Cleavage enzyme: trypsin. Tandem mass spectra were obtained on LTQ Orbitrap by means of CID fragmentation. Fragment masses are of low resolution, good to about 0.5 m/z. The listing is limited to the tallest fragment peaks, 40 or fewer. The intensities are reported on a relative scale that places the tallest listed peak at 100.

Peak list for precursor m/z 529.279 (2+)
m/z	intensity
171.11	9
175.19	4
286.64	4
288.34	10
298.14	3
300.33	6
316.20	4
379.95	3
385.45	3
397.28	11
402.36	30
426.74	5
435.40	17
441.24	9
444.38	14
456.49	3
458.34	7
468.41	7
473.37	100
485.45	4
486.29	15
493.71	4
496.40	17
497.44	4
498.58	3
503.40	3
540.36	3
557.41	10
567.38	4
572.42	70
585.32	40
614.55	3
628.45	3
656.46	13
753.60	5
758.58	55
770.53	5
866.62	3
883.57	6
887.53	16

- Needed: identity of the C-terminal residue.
  Arginine, i.e. R.

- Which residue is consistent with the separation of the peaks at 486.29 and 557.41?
  They sit 71.12 apart, and that matches alanine (A) (residue mass 71.04).

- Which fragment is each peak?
  y1 175.19, y2 288.34, b3 300.33, y7++ 379.95, y3 444.38, a5 458.34, b5-H2O 468.41, b5 486.29, b6-NH3 540.36, b6 557.41, y5 572.42, b8-NH3 753.60, y7 758.58, b8 770.53, b9-NH3 866.62, b9 883.57

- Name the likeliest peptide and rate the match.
  1. ADLGEAGRLR (98%)

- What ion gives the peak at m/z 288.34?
  m/z 288.34 is due to y2, that is, the last 2 residues (LR), charge 1+.

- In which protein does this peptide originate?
  Wings apart-like protein homolog (WAPL, Q7Z5K2), residues 390 to 399.

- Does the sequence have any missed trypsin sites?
  1, C-terminal to R8.